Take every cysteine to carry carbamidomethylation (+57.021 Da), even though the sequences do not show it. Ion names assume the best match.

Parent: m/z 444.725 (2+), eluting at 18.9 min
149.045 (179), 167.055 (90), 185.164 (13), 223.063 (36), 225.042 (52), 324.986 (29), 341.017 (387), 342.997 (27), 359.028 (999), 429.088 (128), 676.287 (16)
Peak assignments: y6+ = 676.287; a2+ = 185.164
Hits:
  LVEGEEGR | 60%
Precursor neutral mass: 887.435 Da

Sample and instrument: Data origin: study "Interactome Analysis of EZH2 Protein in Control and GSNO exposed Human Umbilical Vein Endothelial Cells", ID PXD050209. Taxon: Homo sapiens. Sample conditions: strain: HUVEC; material: endothelial cell lysate; extract: EZH2 immunoprecipitate; treatment: GSNO; dose: 100 µM. Proteins were cut into peptides with trypsin. The fragmentation method was HCD, and the measurements were made on Orbitrap Exploris 240.